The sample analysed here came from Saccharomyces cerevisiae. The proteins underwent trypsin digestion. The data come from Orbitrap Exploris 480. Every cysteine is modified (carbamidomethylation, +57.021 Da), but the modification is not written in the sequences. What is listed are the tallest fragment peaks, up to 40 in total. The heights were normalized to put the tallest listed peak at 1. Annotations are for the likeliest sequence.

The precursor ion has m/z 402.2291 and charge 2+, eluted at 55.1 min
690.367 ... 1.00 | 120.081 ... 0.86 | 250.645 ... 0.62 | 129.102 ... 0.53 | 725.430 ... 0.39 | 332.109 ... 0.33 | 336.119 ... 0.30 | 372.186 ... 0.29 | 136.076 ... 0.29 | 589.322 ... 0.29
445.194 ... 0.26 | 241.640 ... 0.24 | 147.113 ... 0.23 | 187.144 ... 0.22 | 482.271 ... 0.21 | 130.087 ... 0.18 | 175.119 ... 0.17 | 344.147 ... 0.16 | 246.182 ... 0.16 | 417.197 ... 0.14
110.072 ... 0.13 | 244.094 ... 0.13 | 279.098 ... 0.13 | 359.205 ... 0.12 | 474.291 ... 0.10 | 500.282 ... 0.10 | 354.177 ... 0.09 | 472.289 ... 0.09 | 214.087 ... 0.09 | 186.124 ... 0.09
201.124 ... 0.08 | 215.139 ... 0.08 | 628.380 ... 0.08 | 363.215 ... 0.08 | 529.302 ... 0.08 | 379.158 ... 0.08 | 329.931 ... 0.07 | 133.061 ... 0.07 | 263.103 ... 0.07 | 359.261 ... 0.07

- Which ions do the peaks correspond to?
  y(1)-H2O (129.102), y(1)-NH3 (130.087), y(1) (147.113), a(2) (187.144), b(2) (215.139), y(2) (246.182), internal TDD (332.109), internal DDL (344.147), a(4) (417.197), b(4) (445.194), y(4) (474.291), y(5) (589.322), y(6) (690.367)

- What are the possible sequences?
  ITDDLVK (0.99)
Likely co-fragmented peptide: FM(ox)GKPGVLSPR, charge 3, m/z 402.22; its peaks: y(1) (175.119), y(3) (359.205), y(4) (472.289), y(6) (628.380), y(7) (725.430)